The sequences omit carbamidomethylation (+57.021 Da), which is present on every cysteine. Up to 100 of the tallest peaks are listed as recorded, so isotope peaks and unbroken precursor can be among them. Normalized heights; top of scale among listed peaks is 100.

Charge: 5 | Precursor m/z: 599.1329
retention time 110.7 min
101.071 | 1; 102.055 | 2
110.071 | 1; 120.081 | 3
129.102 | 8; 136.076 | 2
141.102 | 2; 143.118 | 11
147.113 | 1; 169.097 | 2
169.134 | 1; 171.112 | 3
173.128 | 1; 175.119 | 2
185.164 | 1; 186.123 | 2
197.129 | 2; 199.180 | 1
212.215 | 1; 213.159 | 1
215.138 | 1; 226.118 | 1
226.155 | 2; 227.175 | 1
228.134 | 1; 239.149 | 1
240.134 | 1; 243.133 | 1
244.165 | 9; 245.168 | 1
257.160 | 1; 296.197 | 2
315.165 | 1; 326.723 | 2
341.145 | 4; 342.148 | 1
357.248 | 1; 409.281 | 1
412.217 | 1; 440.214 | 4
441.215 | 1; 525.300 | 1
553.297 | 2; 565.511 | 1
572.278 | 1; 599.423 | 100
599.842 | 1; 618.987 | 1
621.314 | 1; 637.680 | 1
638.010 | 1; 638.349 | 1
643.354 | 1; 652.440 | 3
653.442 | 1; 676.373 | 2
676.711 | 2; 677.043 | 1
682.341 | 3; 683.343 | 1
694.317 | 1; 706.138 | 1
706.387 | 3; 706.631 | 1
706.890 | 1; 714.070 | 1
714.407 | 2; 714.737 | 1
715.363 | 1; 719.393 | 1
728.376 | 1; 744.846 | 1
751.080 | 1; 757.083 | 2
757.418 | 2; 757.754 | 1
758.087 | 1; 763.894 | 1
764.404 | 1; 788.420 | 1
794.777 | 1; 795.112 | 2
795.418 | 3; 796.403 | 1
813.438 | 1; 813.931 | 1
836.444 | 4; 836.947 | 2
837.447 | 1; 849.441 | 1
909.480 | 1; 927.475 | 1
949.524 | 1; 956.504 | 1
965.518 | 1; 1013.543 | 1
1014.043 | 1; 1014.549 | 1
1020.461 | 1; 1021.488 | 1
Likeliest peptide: GLPAGDVLELVQKPHEGPGEMGKPVVIPK
Reliability: high
Mods: none
Error: +0.6 ppm
Species: Mus musculus
Peak annotations:
y1	147.113
y2	244.165
y3	357.248
y6	652.440
y6++	326.723
y14++	719.393
y16++	836.444
y18+++	643.354
y19++	1014.043
y19+++	676.373
y20+++	714.070
y21+++	757.083
y22+++	794.777
b2	171.112
b10	965.518
y1-H2O	129.102
y2-H2O	226.155
a2	143.118
int(PAG)	226.118
int(PVV)	296.197
int(PAGD)	341.145
int(PVVI)	409.281
int(PAGDV)	440.214
int(PAGDVL)	553.297
imm(Q)	101.071
imm(E)	102.055
imm(H)	110.071
y2 M+1	245.168
int(PAGD) M+1	342.148
int(PAGDV) M+1	441.215
y6 M+1	653.442
y19+++ M+1	676.711
y19+++ M+2	677.043
y20+++ M+1	714.407
y20+++ M+2	714.737
y21+++ M+1	757.418
y21+++ M+2	757.754
y21+++ M+3	758.087
y22+++ M+1	795.112
y16++ M+1	836.947
y16++ M+2	837.447
y19++ M+1	1014.549

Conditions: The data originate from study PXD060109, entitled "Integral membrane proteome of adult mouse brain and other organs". Source organism: Mus musculus. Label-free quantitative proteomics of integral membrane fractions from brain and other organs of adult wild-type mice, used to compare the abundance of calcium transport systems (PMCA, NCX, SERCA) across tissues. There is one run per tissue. Experimental condition: genotype: wild type; material: spleen; extract: integral membrane fraction (carbonate-extracted); time: adult. Proteolysis was carried out with trypsin.